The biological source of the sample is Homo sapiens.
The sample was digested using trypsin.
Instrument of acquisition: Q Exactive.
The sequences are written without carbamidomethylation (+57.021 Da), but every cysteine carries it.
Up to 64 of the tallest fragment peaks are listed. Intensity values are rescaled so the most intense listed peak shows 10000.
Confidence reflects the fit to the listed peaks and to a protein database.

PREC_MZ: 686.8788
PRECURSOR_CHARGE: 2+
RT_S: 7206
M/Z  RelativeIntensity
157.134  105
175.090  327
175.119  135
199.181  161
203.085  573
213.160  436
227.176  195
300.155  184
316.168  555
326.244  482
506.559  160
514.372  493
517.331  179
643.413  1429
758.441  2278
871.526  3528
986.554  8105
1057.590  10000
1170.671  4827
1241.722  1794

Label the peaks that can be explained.
175.119 -> y1 +R | 514.372 -> y4 +LLI | 643.413 -> y5 +E | 758.441 -> y6 +D | 871.526 -> y7 +L | 986.554 -> y8 +D | 1057.590 -> y9 +A | 1170.671 -> y10 +L | 1241.722 -> y11 +A | 203.085 -> b2 +MA | 316.168 -> b3 +L | 175.090 -> a2 | 199.181 -> internal LL-CO | 227.176 -> internal LL | 300.155 -> internal LAD

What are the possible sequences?
MALADLDELLIR, 0.99

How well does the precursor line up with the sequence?
The m/z should be 686.8789 in theory, so the error is -0.1 ppm.

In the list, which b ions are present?
b2 and b3.